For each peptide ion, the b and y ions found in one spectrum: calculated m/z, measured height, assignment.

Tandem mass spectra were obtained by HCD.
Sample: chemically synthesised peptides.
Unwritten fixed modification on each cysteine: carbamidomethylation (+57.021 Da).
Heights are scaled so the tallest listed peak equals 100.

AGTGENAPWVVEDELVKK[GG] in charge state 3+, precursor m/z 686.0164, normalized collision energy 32
129.066: 4 b2
131.081: 2 y1 2+
230.114: 8 b3
261.156: 33 y1
287.135: 2 b4
301.205: 1 y4 2+
389.251: 100 y2
416.178: 3 b5
487.761: 1 y7 2+
488.319: 48 y3
530.221: 6 b6
537.295: 2 y8 2+
601.258: 23 b7
601.403: 29 y4
698.310: 7 b8
728.396: 15 y11 2+
730.446: 22 y5
763.914: 3 y12 2+
845.473: 54 y6
884.390: 33 b9
974.515: 61 y7
983.458: 26 b10
1073.584: 46 y8
1082.526: 4 b11
1172.652: 12 y9
1358.731: 4 y10
1455.784: 8 y11

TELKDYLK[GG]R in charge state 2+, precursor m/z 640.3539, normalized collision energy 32
175.119: 11 y1
231.098: 53 b2
344.182: 6 b3
417.257: 7 y2
468.767: 24 y6 2+
525.309: 39 y7 2+
530.341: 11 y3
587.304: 7 b5
589.830: 5 y8 2+
693.404: 35 y4
750.367: 2 b6
808.431: 100 y5
863.451: 2 b7
936.526: 52 y6
1049.610: 28 y7
1105.589: 2 b8
1178.653: 1 y8

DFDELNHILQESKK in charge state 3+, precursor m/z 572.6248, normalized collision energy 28
147.113: 2 y1
263.103: 13 b2
362.240: 2 y3
378.130: 4 b3
491.282: 2 y4
491.788: 2 y8 2+
507.172: 1 b4
548.809: 8 y9 2+
605.351: 12 y10 2+
619.341: 3 y5
669.872: 18 y11 2+
727.386: 100 y12 2+
732.425: 5 y6
800.920: 2 y13 2+
845.509: 2 y7
982.568: 1 y8

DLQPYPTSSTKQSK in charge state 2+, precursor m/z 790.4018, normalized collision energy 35
147.113: 3 y1
229.118: 39 b2
234.145: 5 y2
357.177: 20 b3
362.203: 5 y3
454.230: 5 b4
482.259: 41 y9 2+
490.298: 10 y4
563.791: 8 y10 2+
591.346: 9 y5
612.317: 14 y11 2+
678.378: 9 y6
765.410: 17 y7
866.458: 12 y8
963.511: 100 y9
1126.574: 10 y10
1223.627: 60 y11

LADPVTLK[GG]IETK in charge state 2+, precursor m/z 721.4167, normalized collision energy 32
147.113: 15 y1
185.128: 21 b2
248.160: 19 y2
300.155: 28 b3
377.203: 8 y3
397.208: 6 b4
473.782: 4 y7 2+
490.287: 19 y4
496.277: 4 b5
571.843: 45 y9 2+
629.356: 8 y10 2+
732.425: 28 y5
845.509: 26 y6
946.557: 100 y7
1045.625: 21 y8
1142.678: 53 y9
1257.705: 15 y10
1328.742: 7 y11